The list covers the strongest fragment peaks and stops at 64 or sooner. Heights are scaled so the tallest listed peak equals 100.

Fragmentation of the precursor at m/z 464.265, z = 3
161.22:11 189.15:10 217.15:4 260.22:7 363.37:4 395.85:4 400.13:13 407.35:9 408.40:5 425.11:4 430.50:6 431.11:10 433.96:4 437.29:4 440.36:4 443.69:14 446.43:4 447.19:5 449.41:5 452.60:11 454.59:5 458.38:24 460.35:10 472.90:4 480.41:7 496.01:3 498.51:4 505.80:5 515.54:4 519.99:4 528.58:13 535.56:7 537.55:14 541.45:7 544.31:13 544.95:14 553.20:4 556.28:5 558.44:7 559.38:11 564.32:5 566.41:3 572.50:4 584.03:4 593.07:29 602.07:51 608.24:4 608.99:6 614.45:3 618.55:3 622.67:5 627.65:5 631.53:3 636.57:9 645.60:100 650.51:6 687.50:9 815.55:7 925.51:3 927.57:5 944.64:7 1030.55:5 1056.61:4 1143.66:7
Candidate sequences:
#1 TSEEEKKVTVIK [0.99]
Modifications: none
Molecular formula: C60H107N15O22
Share of listed intensity explained: 58%
Backbone bonds with an ion: 9 of 11
Source protein: Sorbin and SH3 domain-containing protein 2 isoform X1 (SORBS2, A0ABM5GIG9)
Protein's organism: Pogona vitticeps
Measured neutral mass: 1389.773 Da
Labelled peaks: a2 161.22, b2 189.15, y2 260.22, b4 447.19, prec-H2O+++ 458.38, y4 460.35, y8++ 472.90, y9-H2O++ 528.58, y9++ 537.55, y5-H2O 541.45, y5 559.38, b10++ 566.41, y10-H2O++ 593.07, y10++ 602.07, y11-H2O++ 636.57, y11++ 645.60, y6 687.50, y7 815.55, y8-NH3 927.57, y8 944.64, y9-NH3 1056.61

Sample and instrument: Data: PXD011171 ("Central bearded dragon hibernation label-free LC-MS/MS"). Species sampled: Pogona vitticeps. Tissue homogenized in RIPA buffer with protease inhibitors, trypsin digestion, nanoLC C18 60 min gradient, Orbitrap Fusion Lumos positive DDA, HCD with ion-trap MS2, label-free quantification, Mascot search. The digestion used trypsin. Spectra from Orbitrap Fusion Lumos. Low-resolution MS/MS; allow 0.5 m/z on fragment masses.